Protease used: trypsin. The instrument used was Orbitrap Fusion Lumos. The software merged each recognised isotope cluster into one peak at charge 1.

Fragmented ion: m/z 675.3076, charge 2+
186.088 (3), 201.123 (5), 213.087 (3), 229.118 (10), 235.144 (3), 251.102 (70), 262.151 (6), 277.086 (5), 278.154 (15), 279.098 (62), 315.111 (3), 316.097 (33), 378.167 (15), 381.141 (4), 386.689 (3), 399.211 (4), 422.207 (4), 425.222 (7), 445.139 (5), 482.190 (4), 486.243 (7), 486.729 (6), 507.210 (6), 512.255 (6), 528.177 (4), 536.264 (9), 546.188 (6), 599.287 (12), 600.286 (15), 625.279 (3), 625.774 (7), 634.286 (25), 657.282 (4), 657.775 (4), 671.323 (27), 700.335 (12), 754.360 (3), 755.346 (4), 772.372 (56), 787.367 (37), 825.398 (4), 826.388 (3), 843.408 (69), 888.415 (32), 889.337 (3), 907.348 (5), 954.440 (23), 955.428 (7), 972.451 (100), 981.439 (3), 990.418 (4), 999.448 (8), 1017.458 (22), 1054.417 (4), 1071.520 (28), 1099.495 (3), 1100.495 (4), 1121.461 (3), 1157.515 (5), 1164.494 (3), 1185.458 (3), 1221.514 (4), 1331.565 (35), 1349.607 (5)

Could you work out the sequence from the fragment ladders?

Neutral mass 1348.601 Da (precursor m/z 675.3076, 2+).

y series (read from the C-terminus; start 19.018, water plus a proton):
y2 262.151: +243.133 = a gap (could be D + K, or R + S, in either order)
y3 399.211: +137.060 = H
y4 486.243: +87.032 = S
y5 600.286: +114.043 = N
y6 671.323: +71.037 = A
y7 772.372: +101.049 = T
y8 843.408: +71.036 = A
y9 972.451: +129.043 = E
y10 1071.520: +99.069 = V
Whole peptide (MH+) minus the last y ion: 278.09 = a gap (could be D + Y, or M + M(+15.99), in either order)

b series from the N-terminal end, starting value H+ (1.007):
b2 279.098: +278.091 = a gap (could be D + Y, or F + M, or M + M(+15.99), in either order)
b3 378.167: +99.069 = V
b4 507.210: +129.043 = E

Together the steps give {278.091}VEATANSH{243.133}, with each open stretch written as its mass.

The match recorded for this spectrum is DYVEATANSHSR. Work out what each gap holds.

Gap 278.091 -> DY (278.090)
Gap 243.133 -> SR (243.133)
Total: 1348.601 Da calculated, 1348.601 Da from the precursor.

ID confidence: 0.99
Peak annotations: 262.151 -> y2, 399.211 -> y3, 486.243 -> y4, 600.286 -> y5, 671.323 -> y6, 772.372 -> y7, 386.689 -> y7++, 843.408 -> y8, 422.207 -> y8++, 972.451 -> y9, 486.729 -> y9++, 1071.520 -> y10, 536.264 -> y10++, 279.098 -> b2, 378.167 -> b3, 507.210 -> b4, 754.360 -> y7-H2O, 755.346 -> y7-NH3, 825.398 -> y8-H2O, 826.388 -> y8-NH3, 954.440 -> y9-H2O, 955.428 -> y9-NH3, 251.102 -> a2, 1349.607 -> parent, 186.088 -> AN internal, 201.123 -> VE-CO internal, 229.118 -> VE internal